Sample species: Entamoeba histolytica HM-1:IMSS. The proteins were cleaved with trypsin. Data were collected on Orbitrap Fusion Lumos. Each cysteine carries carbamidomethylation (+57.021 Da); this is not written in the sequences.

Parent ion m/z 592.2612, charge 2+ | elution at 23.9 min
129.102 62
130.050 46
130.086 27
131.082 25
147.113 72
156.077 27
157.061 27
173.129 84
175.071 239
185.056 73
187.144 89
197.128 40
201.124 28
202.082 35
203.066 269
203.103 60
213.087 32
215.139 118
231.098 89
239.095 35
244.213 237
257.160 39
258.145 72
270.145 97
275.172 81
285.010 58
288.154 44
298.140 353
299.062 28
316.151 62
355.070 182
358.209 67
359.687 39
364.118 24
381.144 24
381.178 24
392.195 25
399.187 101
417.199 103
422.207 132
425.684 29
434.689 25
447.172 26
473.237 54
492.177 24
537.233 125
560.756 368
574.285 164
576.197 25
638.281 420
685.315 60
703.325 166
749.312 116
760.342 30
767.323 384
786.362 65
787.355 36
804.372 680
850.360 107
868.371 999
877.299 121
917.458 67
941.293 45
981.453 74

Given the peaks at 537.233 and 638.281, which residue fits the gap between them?
The residue matching the gap of 101.048 is threonine (T), residue mass 101.048.

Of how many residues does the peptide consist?
10 residues in total.

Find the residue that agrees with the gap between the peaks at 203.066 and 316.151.
The spacing of 113.085 matches leucine or isoleucine (L/I), whose residue mass is 113.084.

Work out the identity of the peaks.
* 147.113 = y1 +K
* 275.172 = y2 +Q
* 422.207 = y3 +M[+15.9949]
* 537.233 = y4 +D
* 638.281 = y5 +T
* 767.323 = y6 +E
* 868.371 = y7 +T
* 434.689 = y7²⁺
* 981.453 = y8 +I
* 203.066 = b2 +DS
* 316.151 = b3 +I
* 417.199 = b4 +T
* 129.102 = y1-H2O
* 130.086 = y1-NH3
* 257.160 = y2-H2O
* 258.145 = y2-NH3
* 358.209 = y3-CH4SO
* 473.237 = y4-CH4SO
* 574.285 = y5-CH4SO
* 703.325 = y6-CH4SO
* 749.312 = y6-H2O
* 804.372 = y7-CH4SO
* 850.360 = y7-H2O
* 425.684 = y7-H2O²⁺
* 917.458 = y8-CH4SO
* 185.056 = b2-H2O
* 298.140 = b3-H2O
* 399.187 = b4-H2O
* 175.071 = a2
* 288.154 = a3
* 173.129 = internal-SI-CO
* 187.144 = internal-IT-CO
* 197.128 = internal-IT-H2O
* 201.124 = internal-SI
* 203.103 = internal-TE-CO
* 213.087 = internal-TE-H2O
* 215.139 = internal-IT
* 231.098 = internal-TE
* 364.118 = internal-TDM[+15.9949]
* 447.172 = internal-TETD
* 492.177 = internal-TDM[+15.9949]Q

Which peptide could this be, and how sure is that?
{"DSITETDM[+15.9949]QK": 0.99}

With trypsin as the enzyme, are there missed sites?
Zero missed sites.